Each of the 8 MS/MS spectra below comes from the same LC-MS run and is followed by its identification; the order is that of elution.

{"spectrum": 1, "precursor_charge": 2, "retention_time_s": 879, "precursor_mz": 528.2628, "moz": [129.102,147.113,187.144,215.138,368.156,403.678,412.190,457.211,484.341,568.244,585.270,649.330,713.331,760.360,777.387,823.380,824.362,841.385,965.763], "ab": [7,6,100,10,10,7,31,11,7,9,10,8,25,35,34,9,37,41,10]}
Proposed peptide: TIQQQYM[+15.9949]K
Estimated confidence: 0.98
Runners-up: nothing close
Explained peaks:
129.102,y1-H2O
147.113,y1
187.144,a2
215.138,b2
457.211,y3
568.244,y4-NH3
585.270,y4
649.330,y5-CH4SO
713.331,y5
777.387,y6-CH4SO
824.362,y6-NH3
841.385,y6

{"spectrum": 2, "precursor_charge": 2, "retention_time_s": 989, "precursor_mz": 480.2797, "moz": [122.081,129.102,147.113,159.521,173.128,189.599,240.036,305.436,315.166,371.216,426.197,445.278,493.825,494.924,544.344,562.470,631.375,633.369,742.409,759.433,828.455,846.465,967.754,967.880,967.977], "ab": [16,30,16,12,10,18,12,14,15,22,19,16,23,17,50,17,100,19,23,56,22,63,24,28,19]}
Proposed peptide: LSQSVQVAK
Estimated confidence: 0.99
Runners-up: nothing close
Explained peaks:
129.102,y1-H2O
147.113,y1
173.128,a2
315.166,int. QSV
371.216,y7-H2O^2
445.278,y4
544.344,y5
631.375,y6
742.409,b7
759.433,y7
828.455,y8-H2O
846.465,y8

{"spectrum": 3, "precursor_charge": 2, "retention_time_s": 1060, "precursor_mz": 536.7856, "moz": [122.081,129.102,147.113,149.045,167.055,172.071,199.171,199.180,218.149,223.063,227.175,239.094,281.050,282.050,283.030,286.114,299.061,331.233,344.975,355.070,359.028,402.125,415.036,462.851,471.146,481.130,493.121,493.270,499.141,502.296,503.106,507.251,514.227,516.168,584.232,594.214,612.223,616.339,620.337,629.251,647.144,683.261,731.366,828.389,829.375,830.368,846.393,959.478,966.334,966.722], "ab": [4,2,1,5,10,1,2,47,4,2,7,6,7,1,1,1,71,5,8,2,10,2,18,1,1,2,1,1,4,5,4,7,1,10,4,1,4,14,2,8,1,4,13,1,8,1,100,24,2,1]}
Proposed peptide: IIDDNGNIAK
Estimated confidence: 0.99
Runners-up: nothing close
Explained peaks:
129.102,y1-H2O
147.113,y1
172.071,int. NG
199.180,a2
218.149,y2
227.175,b2
286.114,int. NGN
331.233,y3
402.125,int. DDNG
502.296,y5
616.339,y6
731.366,y7
828.389,y8-H2O
829.375,y8-NH3
846.393,y8
959.478,y9

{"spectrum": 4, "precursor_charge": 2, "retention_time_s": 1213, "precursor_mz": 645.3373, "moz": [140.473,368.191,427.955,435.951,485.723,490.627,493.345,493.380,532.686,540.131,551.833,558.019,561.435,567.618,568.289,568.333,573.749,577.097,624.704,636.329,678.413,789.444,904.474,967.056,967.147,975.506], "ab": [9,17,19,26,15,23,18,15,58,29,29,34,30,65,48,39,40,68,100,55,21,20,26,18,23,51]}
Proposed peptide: QSVADVQLNTSK
Estimated confidence: 0.85
Runners-up: nothing close
Explained peaks:
368.191,b4-H2O
636.329,p-H2O^2
789.444,y7
904.474,y8
975.506,y9

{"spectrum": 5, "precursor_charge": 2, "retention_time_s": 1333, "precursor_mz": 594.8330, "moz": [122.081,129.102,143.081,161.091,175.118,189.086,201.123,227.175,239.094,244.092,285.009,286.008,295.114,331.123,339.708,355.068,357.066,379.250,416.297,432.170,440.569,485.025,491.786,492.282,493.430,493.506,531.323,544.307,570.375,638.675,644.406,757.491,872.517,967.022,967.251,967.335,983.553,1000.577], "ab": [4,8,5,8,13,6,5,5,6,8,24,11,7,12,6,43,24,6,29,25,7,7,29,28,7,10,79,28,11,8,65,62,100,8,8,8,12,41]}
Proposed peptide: TSQDLIDLKR
Estimated confidence: 0.99
Runners-up: nothing close
Explained peaks:
161.091,a2
175.118,y1
189.086,b2
227.175,int. LI
244.092,int. QD
331.123,int. SQD
379.250,y6^2
416.297,y3
432.170,b4
491.786,y8-H2O^2
492.282,y8-NH3^2
531.323,y4
544.307,y9^2
644.406,y5
757.491,y6
872.517,y7
983.553,y8-NH3
1000.577,y8

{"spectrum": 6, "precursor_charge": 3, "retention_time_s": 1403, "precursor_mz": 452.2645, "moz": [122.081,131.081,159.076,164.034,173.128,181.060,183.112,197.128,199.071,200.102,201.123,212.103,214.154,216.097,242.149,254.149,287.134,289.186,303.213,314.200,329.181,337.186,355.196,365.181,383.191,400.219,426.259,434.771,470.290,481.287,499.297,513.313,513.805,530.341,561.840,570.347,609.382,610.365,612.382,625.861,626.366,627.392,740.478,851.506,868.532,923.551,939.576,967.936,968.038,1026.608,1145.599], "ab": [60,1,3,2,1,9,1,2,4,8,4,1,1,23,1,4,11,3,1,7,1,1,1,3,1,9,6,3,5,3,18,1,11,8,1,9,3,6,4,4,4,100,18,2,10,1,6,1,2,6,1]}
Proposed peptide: SQLSAQLPNLRK
Estimated confidence: 0.99
Runners-up: nothing close
Explained peaks:
131.081,int. SA-CO
159.076,int. SA
173.128,int. LS-CO
183.112,int. LS-H2O
199.071,b2-NH3
200.102,int. AQ
201.123,int. LS
212.103,int. PN
214.154,int. QL-CO
216.097,b2
242.149,int. QL
287.134,int. SAQ
303.213,y2
314.200,y5^2
329.181,b3
400.219,int. QLSA
426.259,y7-NH3^2
434.771,y7^2
470.290,y8^2
481.287,int. PNLR
513.313,y4-NH3
513.805,y9^2
530.341,y4
570.347,y10^2
610.365,y5-NH3
625.861,y11-NH3^2
626.366,y11-NH3^2 iso1
627.392,y5
740.478,y6
851.506,y7-NH3
868.532,y7
939.576,y8
1026.608,y9

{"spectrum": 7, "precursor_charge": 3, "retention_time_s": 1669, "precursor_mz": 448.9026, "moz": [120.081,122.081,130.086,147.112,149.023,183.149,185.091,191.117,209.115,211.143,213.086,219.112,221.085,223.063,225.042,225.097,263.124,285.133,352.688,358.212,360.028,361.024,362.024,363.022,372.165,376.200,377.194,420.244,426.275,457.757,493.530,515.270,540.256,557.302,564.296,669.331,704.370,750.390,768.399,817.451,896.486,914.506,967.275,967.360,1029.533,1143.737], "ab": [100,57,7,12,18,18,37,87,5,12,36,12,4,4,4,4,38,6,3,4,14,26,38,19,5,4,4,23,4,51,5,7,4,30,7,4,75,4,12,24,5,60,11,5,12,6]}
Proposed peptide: AFPDPIFHSSVK
Estimated confidence: 0.99
Runners-up: nothing close
Explained peaks:
120.081,immonium F
130.086,y1-NH3
147.112,y1
183.149,int. PI-CO
185.091,int. PD-CO
191.117,a2
211.143,int. PI
213.086,int. PD
219.112,b2
225.097,int. HS
285.133,int. FH
352.688,y6^2
358.212,int. PIF
372.165,int. FHS
376.200,y10^3
420.244,y4
457.757,y8^2
515.270,y9^2
557.302,y5
669.331,int. PIFHSS
704.370,y6
817.451,y7
914.506,y8
1029.533,y9

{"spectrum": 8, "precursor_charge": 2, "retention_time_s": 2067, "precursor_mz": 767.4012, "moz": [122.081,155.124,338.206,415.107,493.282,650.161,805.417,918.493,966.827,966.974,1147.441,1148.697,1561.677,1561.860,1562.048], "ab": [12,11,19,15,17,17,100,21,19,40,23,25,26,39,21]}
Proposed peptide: [-17.0265]-QLIYDIPTNQFAK
Estimated confidence: 0.90
Runners-up: nothing close
Explained peaks:
338.206,b3
493.282,y4
805.417,y7
918.493,y8

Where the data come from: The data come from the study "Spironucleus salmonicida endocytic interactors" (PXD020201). The sample originates from Spironucleus salmonicida. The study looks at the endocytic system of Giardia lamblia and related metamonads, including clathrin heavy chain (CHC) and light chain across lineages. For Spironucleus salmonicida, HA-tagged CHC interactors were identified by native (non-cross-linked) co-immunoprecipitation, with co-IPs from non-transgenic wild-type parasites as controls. Experimental condition: extract: native anti-HA co-immunoprecipitation eluate. Cleavage enzyme: trypsin. Data were collected on Orbitrap Fusion Lumos.